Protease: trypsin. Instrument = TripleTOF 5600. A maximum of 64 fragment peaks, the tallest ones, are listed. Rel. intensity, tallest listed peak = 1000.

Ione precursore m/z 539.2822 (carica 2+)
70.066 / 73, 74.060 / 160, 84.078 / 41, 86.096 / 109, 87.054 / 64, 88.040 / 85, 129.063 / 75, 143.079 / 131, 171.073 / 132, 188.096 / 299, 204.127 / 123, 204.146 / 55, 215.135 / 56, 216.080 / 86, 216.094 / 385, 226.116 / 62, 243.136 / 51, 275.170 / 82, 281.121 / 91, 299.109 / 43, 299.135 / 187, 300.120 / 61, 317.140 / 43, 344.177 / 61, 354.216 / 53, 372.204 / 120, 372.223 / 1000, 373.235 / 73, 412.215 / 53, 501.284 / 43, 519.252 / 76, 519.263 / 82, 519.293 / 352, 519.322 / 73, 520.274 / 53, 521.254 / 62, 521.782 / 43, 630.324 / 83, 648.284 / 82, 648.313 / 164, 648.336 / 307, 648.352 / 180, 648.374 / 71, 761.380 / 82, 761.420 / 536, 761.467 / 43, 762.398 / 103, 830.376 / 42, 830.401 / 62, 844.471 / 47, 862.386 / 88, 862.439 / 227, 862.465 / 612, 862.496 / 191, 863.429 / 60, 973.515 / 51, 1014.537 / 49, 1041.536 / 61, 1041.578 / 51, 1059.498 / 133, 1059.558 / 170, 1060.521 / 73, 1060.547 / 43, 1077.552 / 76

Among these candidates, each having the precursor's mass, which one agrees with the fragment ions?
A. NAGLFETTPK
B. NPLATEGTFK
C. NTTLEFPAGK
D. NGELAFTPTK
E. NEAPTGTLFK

C, namely NTTLEFPAGK. Matched fragment ions of the b and y series: 0 for A, 0 for B, 8 for C, 1 for D and 0 for E.

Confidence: 0.99
Assignments: 372.223 [y4] | 862.465 [y8] | 761.420 [y7] | 216.094 [b2] | 519.293 [y5] | 648.336 [y6] | 299.135 [b3-H2O] | 74.060 [immonium T] | 372.204 [y7-H2O++] | 86.096 [immonium L/I] | 630.324 [y6-H2O] | 275.170 [y3] | 1077.552 [precursor] | 129.063 [AG internal] | 70.066 [immonium P] | 87.054 [a1] | 226.116 [PAG internal] | 300.120 [b3-NH3] | 344.177 [TLE internal] | 215.135 [TL internal] | 354.216 [y4-H2O] | 412.215 [b4-H2O] | 243.136 [LE internal] | 844.471 [y8-H2O] | 317.140 [b3] | 84.078 [immonium K-NH3]